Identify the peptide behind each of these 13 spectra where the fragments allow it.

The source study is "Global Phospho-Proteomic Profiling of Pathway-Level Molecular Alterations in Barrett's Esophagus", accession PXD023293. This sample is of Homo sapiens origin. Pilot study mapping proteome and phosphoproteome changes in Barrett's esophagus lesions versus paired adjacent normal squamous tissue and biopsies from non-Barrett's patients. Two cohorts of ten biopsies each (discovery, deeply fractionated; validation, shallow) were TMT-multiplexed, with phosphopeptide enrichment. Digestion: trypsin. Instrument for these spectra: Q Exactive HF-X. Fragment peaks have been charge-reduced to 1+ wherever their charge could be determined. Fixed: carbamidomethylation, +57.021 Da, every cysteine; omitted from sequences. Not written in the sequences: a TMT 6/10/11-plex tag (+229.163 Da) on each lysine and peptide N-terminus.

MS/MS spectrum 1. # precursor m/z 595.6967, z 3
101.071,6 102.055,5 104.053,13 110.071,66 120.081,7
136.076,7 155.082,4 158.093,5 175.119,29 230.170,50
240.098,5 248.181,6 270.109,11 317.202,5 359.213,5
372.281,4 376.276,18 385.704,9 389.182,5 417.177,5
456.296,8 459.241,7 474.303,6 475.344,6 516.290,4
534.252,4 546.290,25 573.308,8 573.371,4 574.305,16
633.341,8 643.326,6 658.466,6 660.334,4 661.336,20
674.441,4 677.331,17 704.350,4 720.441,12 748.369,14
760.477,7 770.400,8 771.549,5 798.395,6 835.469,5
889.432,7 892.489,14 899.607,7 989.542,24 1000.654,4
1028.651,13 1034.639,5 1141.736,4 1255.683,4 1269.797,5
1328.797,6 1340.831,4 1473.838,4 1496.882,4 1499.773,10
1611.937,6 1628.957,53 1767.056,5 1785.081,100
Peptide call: KALQELQAAQAR
Match confidence: fairly high, 90%
Molecular formula: C72[13C]8H139N21[15N]2O22
Matched intensity: 32%
Organism: Homo sapiens
Identified fragments:
Q immonium 101.07
E immonium 102.06
y1-NH3 158.09
y1 175.12
cleaved tag 230.17
y5 516.29
b2 658.47
b3 771.55
b4 899.61
a5 1000.65
b5 1028.65
b6 1141.74
b7 1269.80
b8 1340.83
parent 1785.08

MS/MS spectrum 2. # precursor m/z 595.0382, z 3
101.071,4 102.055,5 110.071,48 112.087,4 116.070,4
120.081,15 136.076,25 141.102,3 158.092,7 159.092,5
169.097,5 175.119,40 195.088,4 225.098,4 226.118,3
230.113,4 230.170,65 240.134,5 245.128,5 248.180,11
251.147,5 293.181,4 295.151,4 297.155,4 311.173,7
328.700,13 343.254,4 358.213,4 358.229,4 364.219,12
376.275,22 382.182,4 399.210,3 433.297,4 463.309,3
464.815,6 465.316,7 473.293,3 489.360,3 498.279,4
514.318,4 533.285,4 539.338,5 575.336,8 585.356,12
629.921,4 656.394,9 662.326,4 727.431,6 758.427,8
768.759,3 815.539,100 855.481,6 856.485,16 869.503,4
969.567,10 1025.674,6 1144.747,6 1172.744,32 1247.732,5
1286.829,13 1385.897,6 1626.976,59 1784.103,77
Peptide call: LKDLPFIVSHR
Match confidence: high, 99%
Molecular formula: C78[13C]8H141N19[15N]2O19
Matched intensity: 47%
Organism: Homo sapiens
Identified fragments:
H immonium 110.07
R-NH3 immonium 112.09
F immonium 120.08
y1-NH3 158.09
y1 175.12
cleaved tag 230.17
y2-NH3 295.15
b1 343.25
int(LPF) 358.21
y3-NH3 382.18
y3 399.21
b4^2 464.82
b4^2 M+1 465.32
y4 498.28
y6 758.43
b3 815.54
y7 855.48
b5 1025.67
a6 1144.75
b6 1172.74

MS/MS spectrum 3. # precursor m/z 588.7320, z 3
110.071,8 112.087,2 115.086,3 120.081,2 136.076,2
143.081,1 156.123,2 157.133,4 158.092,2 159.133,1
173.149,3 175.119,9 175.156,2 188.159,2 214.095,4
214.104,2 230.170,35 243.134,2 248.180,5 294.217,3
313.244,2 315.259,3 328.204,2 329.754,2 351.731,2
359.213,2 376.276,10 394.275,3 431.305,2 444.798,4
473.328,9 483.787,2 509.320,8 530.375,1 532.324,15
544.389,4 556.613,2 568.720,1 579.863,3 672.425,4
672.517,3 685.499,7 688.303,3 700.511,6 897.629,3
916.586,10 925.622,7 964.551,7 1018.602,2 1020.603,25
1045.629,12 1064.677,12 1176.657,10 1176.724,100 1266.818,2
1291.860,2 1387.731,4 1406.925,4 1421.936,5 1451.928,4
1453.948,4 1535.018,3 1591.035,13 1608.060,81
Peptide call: LKPGAPLRPK
Match confidence: fairly high, 90%
Molecular formula: C74[13C]12H149N18[15N]3O17
Matched intensity: 19%
Organism: Homo sapiens
Identified fragments:
R-NH3 immonium 112.09
cleaved tag 230.17
a1 315.26
y1 376.28
y2 473.33
a2 672.52
b2 700.51
a5 897.63
b5 925.62
y8 1064.68
b8 1291.86
y9 1421.94

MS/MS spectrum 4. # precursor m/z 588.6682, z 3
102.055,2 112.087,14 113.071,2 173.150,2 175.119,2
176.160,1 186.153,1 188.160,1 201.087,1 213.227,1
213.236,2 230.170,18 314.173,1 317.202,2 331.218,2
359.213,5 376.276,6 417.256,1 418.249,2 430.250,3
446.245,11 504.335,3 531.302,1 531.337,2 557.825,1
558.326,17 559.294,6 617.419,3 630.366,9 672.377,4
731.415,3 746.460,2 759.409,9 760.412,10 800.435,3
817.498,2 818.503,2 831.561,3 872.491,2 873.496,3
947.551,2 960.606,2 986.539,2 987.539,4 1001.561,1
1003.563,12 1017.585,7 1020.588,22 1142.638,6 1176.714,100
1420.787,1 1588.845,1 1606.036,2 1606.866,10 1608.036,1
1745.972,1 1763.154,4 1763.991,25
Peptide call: NTETEESLVKR
Match confidence: medium, 80%
Competing matches: other - very low, 20%
Identified fragments:
E immonium 102.06
R-NH3 immonium 112.09
y1 175.12
cleaved tag 230.17
y5 831.56
y6 960.61
y10 1420.79
parent 1763.99

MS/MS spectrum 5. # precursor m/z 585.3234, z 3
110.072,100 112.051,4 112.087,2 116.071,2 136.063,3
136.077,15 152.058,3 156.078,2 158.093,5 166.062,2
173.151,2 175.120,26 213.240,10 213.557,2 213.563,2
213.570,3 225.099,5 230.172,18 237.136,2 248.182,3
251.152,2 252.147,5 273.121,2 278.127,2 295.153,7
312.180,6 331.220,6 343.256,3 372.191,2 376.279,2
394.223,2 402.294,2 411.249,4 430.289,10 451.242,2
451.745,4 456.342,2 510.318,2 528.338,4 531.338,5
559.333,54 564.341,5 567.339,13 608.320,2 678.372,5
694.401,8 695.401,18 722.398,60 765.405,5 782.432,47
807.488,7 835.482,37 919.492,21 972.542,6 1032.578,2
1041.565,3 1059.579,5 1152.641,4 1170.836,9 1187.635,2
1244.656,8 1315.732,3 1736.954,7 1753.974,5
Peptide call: TVEYLHSQGVVHR
Match confidence: high, 99%
Molecular formula: C75[13C]4H125N22[15N]O22
Matched intensity: 85%
Organism: Homo sapiens
Identified fragments:
H immonium 110.07
R-NH3 immonium 112.09
Y immonium 136.08
y1-NH3 158.09
y1 175.12
int(HS) 225.10
cleaved tag 230.17
int(VH) 237.14
int(LH) 251.15
int(SQG) 273.12
y2-NH3 295.15
y2 312.18
b1 331.22
int(SQGV) 372.19
y3-NH3 394.22
a2 402.29
y3 411.25
b2 430.29
y8-H2O^2 451.24
y4 510.32
a3 531.34
b3 559.33
y5 567.34
y6-NH3 678.37
a4 694.40
y6 695.40
b4 722.40
y7-NH3 765.41
y7 782.43
a5 807.49
b5 835.48
y8 919.49
b6 972.54
y9 1032.58
b7-H2O 1041.57
b7 1059.58
b8 1187.64
b9 1244.66
parent 1753.97

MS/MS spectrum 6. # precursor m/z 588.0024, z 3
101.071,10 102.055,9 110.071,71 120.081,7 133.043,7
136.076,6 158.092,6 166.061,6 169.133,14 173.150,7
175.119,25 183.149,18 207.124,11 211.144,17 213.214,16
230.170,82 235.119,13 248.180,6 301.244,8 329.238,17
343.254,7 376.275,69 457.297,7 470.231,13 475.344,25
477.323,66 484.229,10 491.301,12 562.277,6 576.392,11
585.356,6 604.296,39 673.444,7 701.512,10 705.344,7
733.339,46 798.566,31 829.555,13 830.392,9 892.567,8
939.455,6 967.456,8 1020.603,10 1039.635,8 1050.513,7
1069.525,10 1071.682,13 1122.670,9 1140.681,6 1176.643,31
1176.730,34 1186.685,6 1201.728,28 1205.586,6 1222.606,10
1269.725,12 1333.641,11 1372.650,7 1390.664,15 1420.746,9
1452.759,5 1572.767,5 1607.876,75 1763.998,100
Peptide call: IKELEEMQQR
Match confidence: fairly high, 90%
Molecular formula: C70[13C]8H134N18[15N]2O23S
Matched intensity: 14%
Organism: Homo sapiens
Identified fragments:
Q immonium 101.07
E immonium 102.06
y1-NH3 158.09
y1 175.12
cleaved tag 230.17
b1 343.25
y4 562.28
b3 829.56
b5 1071.68

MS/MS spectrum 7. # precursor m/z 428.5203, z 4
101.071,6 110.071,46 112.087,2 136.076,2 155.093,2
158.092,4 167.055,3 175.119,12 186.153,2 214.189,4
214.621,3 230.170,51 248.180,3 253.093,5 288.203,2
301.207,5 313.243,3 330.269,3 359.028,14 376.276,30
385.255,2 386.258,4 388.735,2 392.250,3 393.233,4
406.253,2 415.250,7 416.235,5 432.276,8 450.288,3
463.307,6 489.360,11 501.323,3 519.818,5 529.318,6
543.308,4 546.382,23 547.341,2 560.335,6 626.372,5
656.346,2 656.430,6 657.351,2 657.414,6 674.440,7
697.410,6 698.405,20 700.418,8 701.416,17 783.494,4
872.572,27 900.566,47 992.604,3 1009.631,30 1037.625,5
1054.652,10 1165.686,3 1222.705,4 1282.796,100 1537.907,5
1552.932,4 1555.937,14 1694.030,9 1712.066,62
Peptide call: ANQKHQGLK
Match confidence: high, 99%
Molecular formula: C67[13C]12H134N19[15N]3O19
Matched intensity: 45%
Organism: Homo sapiens
Identified fragments:
Q immonium 101.07
H immonium 110.07
cleaved tag 230.17
b1 301.21
y1 376.28
y5^2 406.25
b2 415.25
y2 489.36
b3 543.31
y3 546.38
y4-H2O 656.43
y4-NH3 657.41
y4 674.44
a4 872.57
b4 900.57
a5 1009.63
b5 1037.63
b6 1165.69
b7 1222.71

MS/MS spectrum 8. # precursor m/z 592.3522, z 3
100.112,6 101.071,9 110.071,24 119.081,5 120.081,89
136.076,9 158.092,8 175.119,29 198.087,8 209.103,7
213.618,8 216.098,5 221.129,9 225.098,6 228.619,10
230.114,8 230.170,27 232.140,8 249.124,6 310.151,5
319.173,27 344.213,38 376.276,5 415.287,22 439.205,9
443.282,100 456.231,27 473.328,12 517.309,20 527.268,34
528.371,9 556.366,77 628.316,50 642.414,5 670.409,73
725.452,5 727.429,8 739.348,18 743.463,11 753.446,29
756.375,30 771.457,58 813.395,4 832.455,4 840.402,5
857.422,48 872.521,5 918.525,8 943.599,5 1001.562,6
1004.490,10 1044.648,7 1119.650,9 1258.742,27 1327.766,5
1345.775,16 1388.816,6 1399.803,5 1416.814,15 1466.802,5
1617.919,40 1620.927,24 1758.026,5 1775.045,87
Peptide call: NEKLTVDSAIAR
Match confidence: high, 99%
Molecular formula: C71[13C]8H137N19[15N]2O24
Matched intensity: 25%
Organism: Homo sapiens
Identified fragments:
y1-NH3 158.09
y1 175.12
cleaved tag 230.17
b1 344.21
b2-NH3 456.23
y5 517.31
y8 832.46
b4 943.60
b5 1044.65
b7 1258.74
b8-H2O 1327.77
b8 1345.78
a9 1388.82
b9 1416.81
parent 1775.05

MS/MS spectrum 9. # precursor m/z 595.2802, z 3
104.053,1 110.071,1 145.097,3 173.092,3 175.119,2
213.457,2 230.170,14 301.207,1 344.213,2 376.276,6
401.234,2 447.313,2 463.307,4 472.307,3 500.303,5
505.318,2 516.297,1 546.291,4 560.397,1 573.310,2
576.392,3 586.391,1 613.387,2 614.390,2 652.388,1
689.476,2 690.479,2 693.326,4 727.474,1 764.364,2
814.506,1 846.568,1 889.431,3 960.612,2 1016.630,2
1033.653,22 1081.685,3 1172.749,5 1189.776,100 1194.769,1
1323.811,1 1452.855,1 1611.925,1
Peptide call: MGQM(+15.99)AMGGAMGINNR
Match confidence: fairly high, 85%
Competing matches: other - very low, 15%
Molecular formula: C67[13C]4H123N22[15N]O22S4
Matched intensity: 14%
Organism: Homo sapiens
Identified fragments:
M immonium 104.05
y1 175.12
cleaved tag 230.17
b3 546.29
y5 573.31
b4 693.33
b5 764.36
y9 889.43

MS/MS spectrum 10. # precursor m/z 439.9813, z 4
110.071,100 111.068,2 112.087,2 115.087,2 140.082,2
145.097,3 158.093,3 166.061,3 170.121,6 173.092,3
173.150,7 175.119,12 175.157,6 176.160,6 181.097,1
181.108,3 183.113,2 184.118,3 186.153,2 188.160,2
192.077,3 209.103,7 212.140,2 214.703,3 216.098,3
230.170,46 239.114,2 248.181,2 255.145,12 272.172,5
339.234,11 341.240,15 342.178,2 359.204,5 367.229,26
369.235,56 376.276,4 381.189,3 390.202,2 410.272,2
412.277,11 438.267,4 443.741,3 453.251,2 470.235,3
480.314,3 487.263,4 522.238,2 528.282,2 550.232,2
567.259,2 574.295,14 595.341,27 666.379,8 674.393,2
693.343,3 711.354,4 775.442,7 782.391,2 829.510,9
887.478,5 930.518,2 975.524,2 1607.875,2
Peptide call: HLDAHTAAHSQSPR
Match confidence: high, 99%
Molecular formula: C71[13C]4H118N25[15N]O23
Matched intensity: 64%
Organism: Homo sapiens
Identified fragments:
H immonium 110.07
R-NH3 immonium 112.09
int(TA-CO) 145.10
y1-NH3 158.09
int(TA) 173.09
y1 175.12
int(AH-CO) 181.11
b1^2 184.12
int(AH) 209.10
int(SQ) 216.10
cleaved tag 230.17
int(HT) 239.11
y2-NH3 255.15
y2 272.17
a1 339.23
y3-NH3 342.18
y3 359.20
b1 367.23
int(AHTA) 381.19
b6-H2O^2 443.74
y4-NH3 470.24
b2 480.31
y4 487.26
y5 574.30
b3 595.34
b4 666.38
y6-H2O 693.34
y6 711.35
y7 782.39
b7 975.52

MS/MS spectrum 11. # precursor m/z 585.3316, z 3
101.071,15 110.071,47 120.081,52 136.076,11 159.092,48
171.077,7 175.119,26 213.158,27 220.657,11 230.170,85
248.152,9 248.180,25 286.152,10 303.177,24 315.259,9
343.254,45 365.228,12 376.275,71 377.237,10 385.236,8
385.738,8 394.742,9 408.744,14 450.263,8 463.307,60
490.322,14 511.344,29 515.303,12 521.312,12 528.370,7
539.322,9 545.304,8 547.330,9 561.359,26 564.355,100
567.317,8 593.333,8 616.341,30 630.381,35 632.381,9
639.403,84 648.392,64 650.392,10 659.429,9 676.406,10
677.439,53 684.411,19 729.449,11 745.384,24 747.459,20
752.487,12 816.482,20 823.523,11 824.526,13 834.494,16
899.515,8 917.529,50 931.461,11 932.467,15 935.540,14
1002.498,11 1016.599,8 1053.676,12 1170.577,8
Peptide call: LPAQLAWEALEQR
Match confidence: high, 99%
Molecular formula: C77[13C]4H129N20[15N]O22
Matched intensity: 32%
Organism: Homo sapiens
Identified fragments:
Q immonium 101.07
W immonium 159.09
y1 175.12
cleaved tag 230.17
y2-NH3 286.15
y2 303.18
a1 315.26
b1 343.25
b3 511.34
y4 545.30
y5 616.34
b4 639.40
y6 745.38
b5 752.49
b6 823.52
y7 931.46
y8 1002.50

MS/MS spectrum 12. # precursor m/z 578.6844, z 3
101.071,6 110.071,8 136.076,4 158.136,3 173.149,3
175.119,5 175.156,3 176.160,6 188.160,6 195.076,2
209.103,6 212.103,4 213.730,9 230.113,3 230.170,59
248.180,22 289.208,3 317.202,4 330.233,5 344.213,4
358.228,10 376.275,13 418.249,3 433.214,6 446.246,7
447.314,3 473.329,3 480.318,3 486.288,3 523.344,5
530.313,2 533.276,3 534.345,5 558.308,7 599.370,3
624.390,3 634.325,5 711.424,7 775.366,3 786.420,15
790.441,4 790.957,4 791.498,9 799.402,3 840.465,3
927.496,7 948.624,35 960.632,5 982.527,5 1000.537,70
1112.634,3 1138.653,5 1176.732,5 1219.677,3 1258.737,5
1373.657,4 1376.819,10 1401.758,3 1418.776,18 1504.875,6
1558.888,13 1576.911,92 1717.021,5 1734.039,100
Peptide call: QAELDGKSAK
Match confidence: high, 99%
Molecular formula: C67[13C]12H135N16[15N]3O23
Matched intensity: 40%
Organism: Homo sapiens
Identified fragments:
Q immonium 101.07
cleaved tag 230.17
a1 330.23
b1 358.23
y1 376.28
y2 447.31
a3 530.31
y3 534.35
b3 558.31
b5 786.42
y5 948.62
y7 1176.73
y9 1376.82
parent 1734.04

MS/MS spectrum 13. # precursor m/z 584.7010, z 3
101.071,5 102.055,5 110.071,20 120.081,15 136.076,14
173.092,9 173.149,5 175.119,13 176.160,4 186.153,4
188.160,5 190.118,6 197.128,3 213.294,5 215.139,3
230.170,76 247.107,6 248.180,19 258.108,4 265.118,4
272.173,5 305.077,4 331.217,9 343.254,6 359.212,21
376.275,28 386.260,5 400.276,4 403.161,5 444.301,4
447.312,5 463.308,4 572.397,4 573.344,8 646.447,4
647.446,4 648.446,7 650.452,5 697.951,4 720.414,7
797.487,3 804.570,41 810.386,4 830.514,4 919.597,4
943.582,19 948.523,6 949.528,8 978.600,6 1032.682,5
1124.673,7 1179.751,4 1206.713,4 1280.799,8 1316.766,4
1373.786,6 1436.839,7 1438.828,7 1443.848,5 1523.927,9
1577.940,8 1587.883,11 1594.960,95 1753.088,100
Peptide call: EITFLDAKK
Match confidence: high, 99%
Molecular formula: C73[13C]12H141N14[15N]3O21
Matched intensity: 32%
Organism: Homo sapiens
Identified fragments:
E immonium 102.06
F immonium 120.08
cleaved tag 230.17
a1 331.22
b1 359.21
y1 376.28
a2 444.30
b3 573.34
b4 720.41
y3 804.57
y4 919.60
b6 948.52
y5 1032.68
y6 1179.75
y7 1280.80